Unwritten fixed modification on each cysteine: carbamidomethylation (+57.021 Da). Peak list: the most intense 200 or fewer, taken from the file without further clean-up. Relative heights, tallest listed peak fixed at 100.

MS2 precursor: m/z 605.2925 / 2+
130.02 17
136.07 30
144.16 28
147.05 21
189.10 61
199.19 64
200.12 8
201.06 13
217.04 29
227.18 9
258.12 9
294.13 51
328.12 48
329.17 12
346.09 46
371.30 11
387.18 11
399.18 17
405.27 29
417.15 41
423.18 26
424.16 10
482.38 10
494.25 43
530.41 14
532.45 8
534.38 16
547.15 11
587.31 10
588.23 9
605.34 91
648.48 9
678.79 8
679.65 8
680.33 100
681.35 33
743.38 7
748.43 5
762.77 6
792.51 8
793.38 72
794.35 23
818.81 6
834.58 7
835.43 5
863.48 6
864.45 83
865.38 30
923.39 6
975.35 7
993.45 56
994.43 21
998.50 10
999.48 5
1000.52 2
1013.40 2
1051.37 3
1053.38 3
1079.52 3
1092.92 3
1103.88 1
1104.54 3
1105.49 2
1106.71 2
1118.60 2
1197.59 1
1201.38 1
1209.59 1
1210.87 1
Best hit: DTEAIWAQ(deam)FK, probability 0.99
Calculated monoisotopic mass: 1208.5714 Da | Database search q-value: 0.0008 | Protein match: Vitellogenin 2 (vtg2, Q1MTC4) | Location: 347-356 | Neutral mass: 1208.570 Da
What each peak is:
  130.02 y1-17
  147.05 y1
  189.10 a2
  217.04 b2
  294.13 y2
  328.12 b3-18
  346.09 b3
  399.18 b4-18
  405.27 y3-18
  417.15 b4
  423.18 y3
  424.16 y3 iso1
  494.25 y4
  680.33 y5
  681.35 y5 iso1
  793.38 y6
  794.35 y6 iso1
  864.45 y7
  865.38 y7 iso1
  975.35 y8-18
  993.45 y8
  994.43 y8 iso1

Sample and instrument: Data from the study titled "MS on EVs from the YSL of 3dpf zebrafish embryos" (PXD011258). The sample under study is from Danio rerio. Sample details: material: extracellular vesicles. The proteins underwent trypsin digestion. The mass spectrometer used was LTQ Orbitrap, with HCD as the fragmentation method. MS2 resolution: low (0.5 m/z tolerance).